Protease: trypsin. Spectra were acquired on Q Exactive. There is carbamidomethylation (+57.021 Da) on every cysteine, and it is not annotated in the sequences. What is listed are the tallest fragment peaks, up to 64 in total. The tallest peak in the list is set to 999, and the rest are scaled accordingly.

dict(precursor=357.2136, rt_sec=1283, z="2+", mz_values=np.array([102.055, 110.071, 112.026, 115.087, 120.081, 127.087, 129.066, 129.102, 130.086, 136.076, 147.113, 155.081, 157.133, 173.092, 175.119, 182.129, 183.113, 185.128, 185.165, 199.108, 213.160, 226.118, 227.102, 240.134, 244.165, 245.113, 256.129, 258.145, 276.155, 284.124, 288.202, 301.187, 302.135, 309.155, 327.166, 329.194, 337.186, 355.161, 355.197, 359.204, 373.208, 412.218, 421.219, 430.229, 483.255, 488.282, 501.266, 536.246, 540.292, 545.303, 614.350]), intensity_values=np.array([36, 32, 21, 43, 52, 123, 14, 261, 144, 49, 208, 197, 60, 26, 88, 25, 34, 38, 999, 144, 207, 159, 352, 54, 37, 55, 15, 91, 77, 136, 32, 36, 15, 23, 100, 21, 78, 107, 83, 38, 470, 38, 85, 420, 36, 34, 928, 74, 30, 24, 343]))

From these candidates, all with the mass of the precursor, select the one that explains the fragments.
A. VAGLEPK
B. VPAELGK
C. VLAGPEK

The answer is C. Matched b and y fragment ions: 4 for A, 2 for B and 7 for C.

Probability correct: 0.99
Peak identities: 185.17 -> a2 | 501.27 -> y5 | 373.21 -> y3 | 430.23 -> y4 | 227.10 -> internal-PE | 614.35 -> y6 | 129.10 -> y1-H2O | 147.11 -> y1 | 213.16 -> b2 | 155.08 -> internal-GP | 226.12 -> internal-AGP | 130.09 -> y1-NH3 | 199.11 -> internal-PE-CO | 284.12 -> internal-GPE | 127.09 -> internal-GP-CO | 355.16 -> internal-AGPE | 258.15 -> y2-H2O | 355.20 -> y3-H2O | 276.16 -> y2 | 157.13 -> internal-LA-CO | 185.13 -> internal-LA | 412.22 -> y4-H2O | 483.26 -> y5-H2O | 102.06 -> Imm-E | 129.07 -> internal-AG